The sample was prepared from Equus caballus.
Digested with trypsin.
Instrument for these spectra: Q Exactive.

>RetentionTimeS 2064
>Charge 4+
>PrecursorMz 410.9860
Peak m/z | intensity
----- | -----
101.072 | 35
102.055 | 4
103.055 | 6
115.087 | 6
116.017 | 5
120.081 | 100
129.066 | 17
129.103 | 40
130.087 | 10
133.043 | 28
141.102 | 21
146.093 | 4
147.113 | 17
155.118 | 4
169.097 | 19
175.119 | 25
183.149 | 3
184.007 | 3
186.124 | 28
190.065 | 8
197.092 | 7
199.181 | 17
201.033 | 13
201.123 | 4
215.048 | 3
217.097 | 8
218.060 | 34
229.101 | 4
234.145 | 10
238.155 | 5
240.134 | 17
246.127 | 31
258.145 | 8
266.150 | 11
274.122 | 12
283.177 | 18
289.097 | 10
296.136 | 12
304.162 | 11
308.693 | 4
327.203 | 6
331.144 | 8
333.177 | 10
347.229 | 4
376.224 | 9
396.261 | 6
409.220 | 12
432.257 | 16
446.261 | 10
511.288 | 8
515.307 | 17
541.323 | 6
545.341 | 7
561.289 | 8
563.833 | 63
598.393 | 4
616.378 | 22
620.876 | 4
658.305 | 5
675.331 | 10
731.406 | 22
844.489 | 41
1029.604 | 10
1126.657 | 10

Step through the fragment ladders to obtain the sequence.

From precursor m/z 410.9860 and charge 4+, the neutral mass comes to 1639.915 Da.

Take water plus a proton (19.018) as the start and read the y series from the C-terminus:
y1 175.119: +156.101 = R
y2 304.162: +129.043 = E
y3 432.257: +128.095 = K
y4 545.341: +113.084 = L/I
y5 616.378: +71.037 = A
y6 731.406: +115.028 = D
y7 844.489: +113.083 = L/I
y8 1029.604: +185.115 = K(+57.02)
y9 1126.657: +97.053 = P
Last y ion to MH+: 514.27 = residues left unassigned

b series, read from the N-terminus, starting from a proton (1.007):
b 129.066: +128.059 = possibly Q, or A + G
b 289.097: +160.031 = C(+57.02)

Joining the ladders at b 289.097 and y 1126.657: 226.18 = possibly L/I + L/I

Partial sequence: [128.059]C[Carbamidomethyl][226.18]PK[Carbamidomethyl]LDALKER. L stands for leucine or isoleucine, which have the same mass.

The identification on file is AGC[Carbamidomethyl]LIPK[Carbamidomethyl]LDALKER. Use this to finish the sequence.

- AG: calculated 128.059, observed 128.059
- LI: calculated 226.168, observed 226.18
Calculated mass 1639.908 Da; observed 1639.915 Da.

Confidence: 90%
Ion assignments: 101.072 is a2, 102.055 is imm E, 129.066 is b2, 133.043 is imm C(cam), 175.119 is y1, 289.097 is b3, 304.162 is y2, 308.693 is y5^2, 331.144 is int(GC[Carbamidomethyl]L), 376.224 is y9^3, 396.261 is int(IPK[Carbamidomethyl]), 432.257 is y3, 511.288 is int(PK[Carbamidomethyl]LD), 515.307 is y8^2, 545.341 is y4, 563.833 is y9^2, 616.378 is y5, 731.406 is y6, 844.489 is y7, 1029.604 is y8, 1126.657 is y9